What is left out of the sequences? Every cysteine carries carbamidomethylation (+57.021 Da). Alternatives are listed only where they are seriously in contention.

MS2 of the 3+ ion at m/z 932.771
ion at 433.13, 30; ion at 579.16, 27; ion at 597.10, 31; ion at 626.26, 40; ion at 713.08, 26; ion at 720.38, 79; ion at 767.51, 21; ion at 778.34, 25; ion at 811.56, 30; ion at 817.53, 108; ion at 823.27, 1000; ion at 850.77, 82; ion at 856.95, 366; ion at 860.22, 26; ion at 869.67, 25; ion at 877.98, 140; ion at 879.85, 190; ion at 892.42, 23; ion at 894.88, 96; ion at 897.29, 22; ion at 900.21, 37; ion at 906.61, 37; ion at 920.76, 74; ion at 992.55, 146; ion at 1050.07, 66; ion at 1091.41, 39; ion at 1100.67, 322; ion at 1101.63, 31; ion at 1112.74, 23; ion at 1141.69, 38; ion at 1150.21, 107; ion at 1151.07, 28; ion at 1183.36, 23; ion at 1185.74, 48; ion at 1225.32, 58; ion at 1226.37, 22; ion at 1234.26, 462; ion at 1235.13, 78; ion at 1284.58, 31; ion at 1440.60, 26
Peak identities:
m/z 626.26: y5
m/z 720.38: y13++
m/z 877.98: y16++ +EAD
m/z 992.55: y18++ +ND
m/z 1050.07: y19++ +D
m/z 1100.67: y20++ +T
m/z 1150.21: y21++ +V
m/z 1185.74: y22++ +A
m/z 1234.26: y23++ +P
m/z 823.27: y23+++
m/z 1284.58: y24++ +T
m/z 856.95: y24+++
m/z 894.88: y25+++ +L
m/z 850.77: y24-H2O+++
m/z 817.53: y23-NH3+++ or y23-H2O+++
Call: DLTPAVTDNDEADKKAGQATEGHCPR
Reliability: high
Lower-ranked matches: -
PTMs: only the fixed ones
Theoretical neutral mass: 2795.2780 Da
Intensity explained: 76%
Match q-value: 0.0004
Protein: Selenocysteine-specific elongation factor (EEFSEC, P57772)
Protein positions: 383-408
Taxon: Homo sapiens
Neutral mass: 2795.291 Da
Residues the ladder does not order: N9-D10, E11-D13, K14-E21, G22-R26

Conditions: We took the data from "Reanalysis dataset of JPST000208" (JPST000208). The biological material was derived from Homo sapiens. Experimental condition: material: cultured cells; health: colorectal cancer; mixed cell lines: SW480 (non-metastatic) and SW620 (metastatic). The proteins had been digested by trypsin. These spectra were measured on LTQ Orbitrap Velos. Fragment masses are of low resolution, good to about 0.5 m/z.